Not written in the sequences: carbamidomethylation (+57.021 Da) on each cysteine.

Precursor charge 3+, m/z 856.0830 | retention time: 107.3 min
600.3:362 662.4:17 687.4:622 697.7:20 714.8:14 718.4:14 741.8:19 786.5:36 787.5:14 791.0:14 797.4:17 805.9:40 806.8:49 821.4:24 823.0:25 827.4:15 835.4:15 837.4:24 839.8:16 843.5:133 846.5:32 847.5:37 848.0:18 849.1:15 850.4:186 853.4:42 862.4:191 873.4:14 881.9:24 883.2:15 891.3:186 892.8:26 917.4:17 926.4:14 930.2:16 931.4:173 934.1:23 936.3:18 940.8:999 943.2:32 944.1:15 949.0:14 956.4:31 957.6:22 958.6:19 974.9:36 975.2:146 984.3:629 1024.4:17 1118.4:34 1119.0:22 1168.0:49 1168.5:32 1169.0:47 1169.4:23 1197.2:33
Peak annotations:
b20++	940.8
b21++	984.3
y7	687.4
y6	600.3
b18++	862.4
precursor-H2O+++	850.4
b19++	891.3
b20-H2O++	931.4
b21-H2O++	975.2
y9	843.5
b25++	1168.0
b18-H2O++	853.4
b17++	805.9
y8	786.5
b24++	1118.4
y8 isotope	787.5
Sequences that fit:
1) IQEGGVSCAAAHAAASELGVSPGDVGR | probable
PTMs: only the fixed ones; Calculated mass: 2565.2242 Da; Precursor error: +1.2 ppm; Explained intensity: 81%; Bonds covered: 7 of 26; Protein: Uncharacterized protein (dsmv_3008, S7UUI7); Position in protein: 31-57; Measured neutral mass: 2565.227 Da; Order not shown by the fragments: I1-E17, P22-D24, G26-R27

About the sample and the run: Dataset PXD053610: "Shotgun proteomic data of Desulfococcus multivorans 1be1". Species: Desulfococcus multivorans DSM 2059. Recorded for this sample: strain: 1be1 (DSM 2059); material: cells; extract: whole-cell lysate, tryptic digest (soluble proteins, shotgun). Proteolysis: trypsin. Instrument = Bruker Daltonics amaZon series. Fragment m/z values are accurate only to about 0.5.